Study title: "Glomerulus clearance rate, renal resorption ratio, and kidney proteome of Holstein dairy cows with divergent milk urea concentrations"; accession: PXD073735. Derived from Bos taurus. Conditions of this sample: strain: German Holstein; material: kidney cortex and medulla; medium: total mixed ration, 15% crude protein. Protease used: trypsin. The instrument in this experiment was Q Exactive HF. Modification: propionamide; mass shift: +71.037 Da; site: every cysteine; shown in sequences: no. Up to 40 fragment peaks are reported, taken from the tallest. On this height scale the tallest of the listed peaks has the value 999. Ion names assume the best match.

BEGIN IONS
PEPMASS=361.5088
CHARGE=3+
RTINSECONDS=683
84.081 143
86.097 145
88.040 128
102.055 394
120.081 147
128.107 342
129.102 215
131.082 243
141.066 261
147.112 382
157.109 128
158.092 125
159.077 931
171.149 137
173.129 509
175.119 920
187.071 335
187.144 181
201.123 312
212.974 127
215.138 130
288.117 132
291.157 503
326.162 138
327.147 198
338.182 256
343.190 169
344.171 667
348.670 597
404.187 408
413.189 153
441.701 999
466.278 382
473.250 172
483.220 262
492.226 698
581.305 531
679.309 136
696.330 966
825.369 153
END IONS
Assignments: immonium K-NH3 at 84.08 | immonium D at 88.04 | immonium E at 102.06 | internal-TG-CO at 131.08 | internal-TG-H2O at 141.07 | y1-H2O at 157.11 | y1-NH3 at 158.09 | internal-TG at 159.08 | a2 at 173.13 | y1 at 175.12 | internal-GE at 187.07 | b2 at 201.12 | internal-TGE at 288.12 | y4++ at 291.16 | y2 at 338.18 | y5++ at 348.67 | y6-H2O++ at 404.19 | y6++ at 413.19 | y7++ at 441.70 | y3 at 466.28 | y8-H2O++ at 483.22 | y8++ at 492.23 | y4 at 581.31 | y5-NH3 at 679.31 | y5 at 696.33 | y6 at 825.37
Likeliest peptide: VTGEN[+0.9840]DKYR
Match probability: 99%
Error: +0.5 ppm | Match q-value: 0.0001 | Protein: Fibrinogen gamma-B chain (FGG, P12799) | Residues: 292-300 | Taxon: Bos taurus | Measured neutral mass: 1081.505 Da